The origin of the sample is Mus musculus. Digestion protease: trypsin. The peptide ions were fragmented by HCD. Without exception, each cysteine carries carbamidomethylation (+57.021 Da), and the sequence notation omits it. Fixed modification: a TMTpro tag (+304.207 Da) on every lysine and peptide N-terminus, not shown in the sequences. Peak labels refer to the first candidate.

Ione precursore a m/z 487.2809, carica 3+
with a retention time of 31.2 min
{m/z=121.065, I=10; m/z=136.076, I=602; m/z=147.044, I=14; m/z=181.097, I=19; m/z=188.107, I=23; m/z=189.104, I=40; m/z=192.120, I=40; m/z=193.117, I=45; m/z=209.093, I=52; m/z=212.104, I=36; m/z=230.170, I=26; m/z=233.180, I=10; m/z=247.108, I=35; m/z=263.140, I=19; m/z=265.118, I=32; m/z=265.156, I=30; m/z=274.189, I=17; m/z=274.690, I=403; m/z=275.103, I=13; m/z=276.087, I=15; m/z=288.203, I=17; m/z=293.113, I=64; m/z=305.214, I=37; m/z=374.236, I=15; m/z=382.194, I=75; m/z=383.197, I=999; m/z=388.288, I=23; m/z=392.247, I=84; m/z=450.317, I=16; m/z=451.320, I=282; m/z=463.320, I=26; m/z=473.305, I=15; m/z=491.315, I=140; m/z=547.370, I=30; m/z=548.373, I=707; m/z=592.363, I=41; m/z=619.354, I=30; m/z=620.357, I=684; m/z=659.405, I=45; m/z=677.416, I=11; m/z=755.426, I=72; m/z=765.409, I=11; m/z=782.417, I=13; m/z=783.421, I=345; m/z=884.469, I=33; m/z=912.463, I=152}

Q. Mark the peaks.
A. {"451.320": "y1", "548.373": "y2", "274.690": "y2^2", "677.416": "y3", "392.247": "b1", "620.357": "b3", "783.421": "b4", "912.463": "b5", "659.405": "y3-18", "765.409": "b4-18", "592.363": "a3", "755.426": "a4", "884.469": "a5", "265.118": "int(YE-28)", "275.103": "int(YE-18)", "293.113": "int(YE)", "136.076": "immonium Y", "305.214": "cleaved tag"}

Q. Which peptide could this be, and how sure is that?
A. SLDYEPK
Posterior probability: 95%

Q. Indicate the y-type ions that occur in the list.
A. y1, y2 and y3.